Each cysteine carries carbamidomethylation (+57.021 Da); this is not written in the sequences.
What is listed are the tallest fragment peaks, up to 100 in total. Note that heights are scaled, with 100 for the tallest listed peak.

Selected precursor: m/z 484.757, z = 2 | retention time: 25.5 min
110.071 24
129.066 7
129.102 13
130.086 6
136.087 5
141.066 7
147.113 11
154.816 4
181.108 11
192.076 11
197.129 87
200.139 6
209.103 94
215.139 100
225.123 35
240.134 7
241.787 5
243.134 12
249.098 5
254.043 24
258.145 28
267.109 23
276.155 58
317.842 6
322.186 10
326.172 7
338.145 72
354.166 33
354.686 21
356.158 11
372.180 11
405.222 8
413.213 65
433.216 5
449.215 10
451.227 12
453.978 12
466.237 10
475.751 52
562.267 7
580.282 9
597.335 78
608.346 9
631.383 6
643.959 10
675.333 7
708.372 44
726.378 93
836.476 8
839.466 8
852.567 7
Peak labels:
* 147.113 = y1 +K
* 276.155 = y2 +E
* 413.213 = y3 +H
* 597.335 = y5 +IA
* 726.378 = y6 +E
* 839.466 = y7 +L
* 243.134 = b2 +Q(+0.98)L
* 372.180 = b3 +E
* 129.102 = y1-H2O
* 130.086 = y1-NH3
* 258.145 = y2-H2O
* 466.237 = y4-H2O
* 708.372 = y6-H2O
* 354.686 = y6-H2O++
* 225.123 = b2-H2O
* 354.166 = b3-H2O
* 215.139 = a2
* 475.751 = parent-H2O++
* 181.108 = internal AH-CO
* 209.103 = internal AH
* 249.098 = internal HE-H2O
* 267.109 = internal HE
* 322.186 = internal IAH
* 338.145 = internal AHE
* 451.227 = internal EIAH
* 110.071 = immonium H
Top candidate: Q(+0.98)LEIAHEK 0.99
Modifications: deamidation on Q1
Calculated mass: 967.4975 Da
Neutral mass: 967.499 Da
Residues whose order the peaks leave open: I4-A5

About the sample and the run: Species: Homo sapiens. Enzymatic digestion was performed using trypsin. Fragmentation was carried out by HCD.